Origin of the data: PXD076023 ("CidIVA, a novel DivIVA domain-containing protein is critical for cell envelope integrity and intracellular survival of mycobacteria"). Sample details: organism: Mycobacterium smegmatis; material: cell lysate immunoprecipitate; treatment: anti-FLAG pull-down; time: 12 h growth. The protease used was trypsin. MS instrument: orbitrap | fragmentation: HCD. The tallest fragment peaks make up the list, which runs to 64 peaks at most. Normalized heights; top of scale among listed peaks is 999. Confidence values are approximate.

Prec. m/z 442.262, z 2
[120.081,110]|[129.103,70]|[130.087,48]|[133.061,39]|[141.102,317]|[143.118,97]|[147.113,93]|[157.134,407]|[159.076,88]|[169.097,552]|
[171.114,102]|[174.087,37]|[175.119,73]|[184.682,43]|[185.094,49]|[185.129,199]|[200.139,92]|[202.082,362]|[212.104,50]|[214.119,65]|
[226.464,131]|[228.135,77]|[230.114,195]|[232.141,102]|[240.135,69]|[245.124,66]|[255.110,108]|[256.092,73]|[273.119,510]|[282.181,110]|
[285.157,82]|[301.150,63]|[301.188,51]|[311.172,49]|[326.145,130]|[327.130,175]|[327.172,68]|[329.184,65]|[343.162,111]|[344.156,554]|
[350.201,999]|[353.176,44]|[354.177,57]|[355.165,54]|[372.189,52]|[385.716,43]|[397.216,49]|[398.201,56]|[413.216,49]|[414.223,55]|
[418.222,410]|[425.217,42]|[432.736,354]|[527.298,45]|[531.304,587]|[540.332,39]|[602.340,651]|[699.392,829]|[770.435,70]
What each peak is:
mz,ion
350.201,y(6) 2+
699.392,y(6)
602.340,y(5)
531.304,y(4)
169.097,AP internal
418.222,y(3)
157.134,a(2)
141.102,AP-CO internal
185.129,b(2)
282.181,b(3)
232.141,y(2)
175.119,y(1)
770.435,y(7)
240.135,APA internal
385.716,y(7) 2+
First choice: IAPAIWGR (0.99)
Mods: none
Molecular formula: C42H66N12O9
Theoretical neutral mass: 882.5076 Da
Intensity explained: 53%
Measured neutral mass: 882.509 Da